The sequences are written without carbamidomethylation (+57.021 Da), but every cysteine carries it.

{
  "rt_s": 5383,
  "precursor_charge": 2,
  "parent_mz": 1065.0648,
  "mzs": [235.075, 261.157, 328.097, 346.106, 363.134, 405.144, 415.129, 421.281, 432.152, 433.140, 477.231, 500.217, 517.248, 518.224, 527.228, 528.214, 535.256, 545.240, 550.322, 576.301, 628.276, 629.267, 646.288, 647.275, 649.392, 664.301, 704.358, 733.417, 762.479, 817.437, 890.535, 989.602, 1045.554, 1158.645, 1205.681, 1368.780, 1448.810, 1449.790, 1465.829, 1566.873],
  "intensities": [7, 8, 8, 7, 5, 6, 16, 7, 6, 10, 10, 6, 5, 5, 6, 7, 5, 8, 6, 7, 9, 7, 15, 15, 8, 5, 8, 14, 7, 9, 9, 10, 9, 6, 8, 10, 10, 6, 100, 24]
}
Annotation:
261.157,y2
477.231,y4
576.301,y5
704.358,y6
817.437,y7
1045.554,y9
1158.645,y10
1368.780,y12
1465.829,y13
733.417,y13^2
1566.873,y14
363.134,b3
664.301,b6
1448.810,y13-NH3
346.106,b3-NH3
432.152,b4-H2O
433.140,b4-NH3
545.240,b5-H2O
646.288,b6-H2O
647.275,b6-NH3
235.075,internal SM[Oxidation]
421.281,internal PPLI
550.322,internal PPLIE
649.392,internal PPLIEV
Match: QSM[Oxidation]SLTPPLIEVLQVTDNK
Confidence in the match: 99%
Modified residues: oxidation on M3 | Precursor mass error: +3.0 ppm | Intensity explained: 73% | Backbone bonds with an ion: 11 of 18 | From protein: Protein kintoun (DNAAF2, Q9NVR5) | Protein positions: 645-663

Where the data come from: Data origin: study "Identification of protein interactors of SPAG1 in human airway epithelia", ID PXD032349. The sample was prepared from Homo sapiens. Digestion of the proteins employed trypsin. Instrument used: Q Exactive HF. Fragmentation used: HCD.